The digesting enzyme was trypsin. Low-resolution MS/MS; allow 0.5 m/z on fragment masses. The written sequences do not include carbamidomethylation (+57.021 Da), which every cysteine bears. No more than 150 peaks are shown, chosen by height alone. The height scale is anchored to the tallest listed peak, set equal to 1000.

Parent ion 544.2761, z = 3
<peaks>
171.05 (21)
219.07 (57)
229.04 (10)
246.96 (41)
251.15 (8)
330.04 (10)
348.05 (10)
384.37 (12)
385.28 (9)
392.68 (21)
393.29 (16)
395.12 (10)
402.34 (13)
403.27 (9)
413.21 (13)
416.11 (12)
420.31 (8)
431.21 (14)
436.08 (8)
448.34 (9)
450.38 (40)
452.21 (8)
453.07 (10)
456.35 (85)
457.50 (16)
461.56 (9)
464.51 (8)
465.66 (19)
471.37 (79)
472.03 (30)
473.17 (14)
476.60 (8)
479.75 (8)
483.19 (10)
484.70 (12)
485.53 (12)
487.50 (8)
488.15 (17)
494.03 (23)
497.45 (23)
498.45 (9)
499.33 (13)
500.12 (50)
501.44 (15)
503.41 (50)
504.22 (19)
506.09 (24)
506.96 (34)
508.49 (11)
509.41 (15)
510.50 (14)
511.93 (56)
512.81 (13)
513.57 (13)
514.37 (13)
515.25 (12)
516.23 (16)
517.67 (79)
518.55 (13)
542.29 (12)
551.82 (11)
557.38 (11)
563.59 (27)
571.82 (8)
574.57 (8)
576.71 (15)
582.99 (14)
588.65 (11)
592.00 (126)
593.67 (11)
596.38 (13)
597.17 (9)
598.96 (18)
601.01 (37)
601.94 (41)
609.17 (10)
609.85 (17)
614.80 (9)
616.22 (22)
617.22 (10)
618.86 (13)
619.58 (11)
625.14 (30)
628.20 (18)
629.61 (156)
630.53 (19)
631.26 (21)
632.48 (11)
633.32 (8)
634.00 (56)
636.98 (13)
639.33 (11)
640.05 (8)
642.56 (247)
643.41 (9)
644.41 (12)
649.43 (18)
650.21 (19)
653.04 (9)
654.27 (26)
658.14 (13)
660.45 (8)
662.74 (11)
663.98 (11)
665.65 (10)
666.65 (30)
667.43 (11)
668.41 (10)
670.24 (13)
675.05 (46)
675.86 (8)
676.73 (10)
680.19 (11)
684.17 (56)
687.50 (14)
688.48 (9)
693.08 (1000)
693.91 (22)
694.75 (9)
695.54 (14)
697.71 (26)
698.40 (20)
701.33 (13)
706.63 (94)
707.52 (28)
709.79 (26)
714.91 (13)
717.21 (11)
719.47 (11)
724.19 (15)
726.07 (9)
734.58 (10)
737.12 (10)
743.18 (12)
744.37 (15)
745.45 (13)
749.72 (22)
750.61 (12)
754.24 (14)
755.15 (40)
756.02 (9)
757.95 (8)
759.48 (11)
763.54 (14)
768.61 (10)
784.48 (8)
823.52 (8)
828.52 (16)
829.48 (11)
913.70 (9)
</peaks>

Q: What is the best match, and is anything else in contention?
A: DMTTGIVENKFTFK, very strong

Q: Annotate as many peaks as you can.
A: 693.08 is y12++, 642.56 is y11++, 592.00 is y10++, 456.35 is y12-H2O+++, 219.07 is a2, 246.96 is b2, 506.96 is y8++, 563.59 is y9++